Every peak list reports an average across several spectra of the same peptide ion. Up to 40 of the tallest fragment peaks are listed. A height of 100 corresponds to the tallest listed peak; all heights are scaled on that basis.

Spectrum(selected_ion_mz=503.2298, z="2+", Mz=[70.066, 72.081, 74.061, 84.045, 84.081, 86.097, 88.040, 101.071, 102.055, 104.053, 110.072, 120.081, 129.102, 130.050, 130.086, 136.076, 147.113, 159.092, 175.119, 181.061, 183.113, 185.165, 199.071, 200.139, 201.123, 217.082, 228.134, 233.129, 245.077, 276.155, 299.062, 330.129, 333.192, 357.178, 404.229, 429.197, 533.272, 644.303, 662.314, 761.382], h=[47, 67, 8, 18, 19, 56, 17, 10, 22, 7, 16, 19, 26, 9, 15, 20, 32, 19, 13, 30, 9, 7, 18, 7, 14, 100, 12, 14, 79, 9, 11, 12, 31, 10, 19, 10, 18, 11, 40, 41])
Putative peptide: DEVEEAWK
Conf.: 0.99
Molecular formula: C44H64N10O17
From protein: Glucose-6-phosphate 1-dehydrogenase (zwf, P0AC53)
Taxon: Escherichia coli
Residues whose order the peaks leave open: D1-E2
Fragment assignments: y1 = 147.113; y2 = 333.192; y3 = 404.229; y4 = 533.272; y5 = 662.314; y6 = 761.382; b2 = 245.077; y1-18 = 129.102; y1-17 = 130.086; y5-18 = 644.303; a1 = 88.040; a2 = 217.082; internal-EEA = 330.129; internal-VEEA = 429.197; immonium V = 72.081; immonium E-18 = 84.045; immonium K-17 = 84.081; immonium E = 102.055; immonium W = 159.092

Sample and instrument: In terms of species, the sample is from Escherichia coli. The experiment used HCD for fragmentation.